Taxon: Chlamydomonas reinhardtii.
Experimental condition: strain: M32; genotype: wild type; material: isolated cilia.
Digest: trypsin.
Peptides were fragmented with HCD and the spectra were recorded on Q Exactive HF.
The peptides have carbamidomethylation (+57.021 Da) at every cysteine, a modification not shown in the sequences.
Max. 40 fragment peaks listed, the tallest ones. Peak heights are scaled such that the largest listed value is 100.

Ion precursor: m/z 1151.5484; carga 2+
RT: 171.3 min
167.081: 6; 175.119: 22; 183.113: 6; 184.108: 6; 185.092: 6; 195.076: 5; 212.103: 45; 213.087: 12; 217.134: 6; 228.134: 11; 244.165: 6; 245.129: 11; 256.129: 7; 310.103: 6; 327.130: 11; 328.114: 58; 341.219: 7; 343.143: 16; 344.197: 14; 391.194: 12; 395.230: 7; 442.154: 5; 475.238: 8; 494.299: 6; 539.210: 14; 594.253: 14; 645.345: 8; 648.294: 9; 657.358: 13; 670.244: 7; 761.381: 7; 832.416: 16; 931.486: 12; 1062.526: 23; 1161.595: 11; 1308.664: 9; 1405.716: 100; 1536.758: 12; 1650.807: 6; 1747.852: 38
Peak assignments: 175.119 -> y1+; 391.194 -> y3+; 648.294 -> y5+; 761.381 -> y6+; 832.416 -> y7+; 931.486 -> y8+; 1062.526 -> y9+; 1161.595 -> y10+; 1308.664 -> y11+; 1405.716 -> y12+; 1536.758 -> y13+; 1650.807 -> y14+; 1747.852 -> y15+; 228.134 -> b2+; 184.108 -> int NP-CO; 185.092 -> int PD-CO; 212.103 -> int NP; 213.087 -> int PD; 217.134 -> int PF-CO; 245.129 -> int PF; 327.130 -> int NPD; 328.114 -> int PDD; 343.143 -> int PNM; 344.197 -> int PFV; 475.238 -> int MPFV; 539.210 -> int PDDPN; 645.345 -> int PFVMVA
Top candidate: INPDDPNMPFVMVAIQESER (prob. 99%)
Modifications: none
Molecular formula: C99H156N26O33S2
Calculated monoisotopic mass: 2301.0770 Da
Error: +2.3 ppm
Cleavages seen: 14 of 19
Observed mass: 2301.082 Da